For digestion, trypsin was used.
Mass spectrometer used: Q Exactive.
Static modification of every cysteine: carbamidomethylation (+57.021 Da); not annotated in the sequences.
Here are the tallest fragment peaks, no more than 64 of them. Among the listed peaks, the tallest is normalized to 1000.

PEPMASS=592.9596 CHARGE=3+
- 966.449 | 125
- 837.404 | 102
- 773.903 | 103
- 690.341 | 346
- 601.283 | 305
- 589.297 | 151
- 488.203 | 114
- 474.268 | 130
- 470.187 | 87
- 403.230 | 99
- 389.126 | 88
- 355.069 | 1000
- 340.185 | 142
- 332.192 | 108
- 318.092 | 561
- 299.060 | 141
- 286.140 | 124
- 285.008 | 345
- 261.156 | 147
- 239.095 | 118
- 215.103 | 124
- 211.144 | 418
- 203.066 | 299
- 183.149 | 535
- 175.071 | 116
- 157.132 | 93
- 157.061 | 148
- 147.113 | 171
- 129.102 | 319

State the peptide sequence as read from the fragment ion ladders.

The precursor is at m/z 592.9596, its charge is 3+, and its neutral mass is 1775.857 Da.

In the y series, reading runs from the C-terminus and begins at water plus a proton (19.018):
y1 147.113: +128.095 = K
y2 261.156: +114.043 = N
y3 332.192: +71.036 = A
y4 403.230: +71.038 = A
y5 474.268: +71.038 = A
y6 589.297: +115.029 = D
y7 690.341: +101.044 = T
y8 837.404: +147.063 = F
y9 966.449: +129.045 = E
The last y ion falls 810.42 short of MH+, which corresponds to a gap, not read here

b ions read from the N-terminal end; the starting point is a proton (1.007):
b2 203.066: +202.059 = maybe A + M, or D + S; order not shown
b3 318.092: +115.026 = D
b5 488.203: +170.111 = maybe A + V, or G + L/I; order not shown
b6 601.283: +113.080 = L/I

Between the cleavages of b 601.283 and y 966.449, by the precursor mass: 210.14 = maybe L/I + P; order not shown

From these steps alone: [gap 202.059]D[gap 170.111]L[gap 210.14]EFTDAAANK. Leu and Ile weigh the same, so both are written L.

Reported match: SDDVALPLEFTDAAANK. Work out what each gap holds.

202.059 Da is SD, whose residues add up to 202.059.
170.111 Da is VA, whose residues add up to 170.106.
210.14 Da is PL, whose residues add up to 210.137.
Peptide mass: 1775.858 Da (calculated).

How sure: secure
What each peak is: 318.092 = b3+, 183.149 = internal LP-CO, 211.144 = internal LP, 690.341 = y7+, 129.102 = y1-H2O+, 601.283 = b6+, 203.066 = b2+, 147.113 = y1+, 589.297 = y6+, 261.156 = y2+, 340.185 = internal PLE, 474.268 = y5+, 966.449 = y9+, 215.103 = internal DV, 286.140 = y6-H2O++, 175.071 = a2+, 488.203 = b5+, 332.192 = y3+, 837.404 = y8+, 403.230 = y4+, 470.187 = b5-H2O+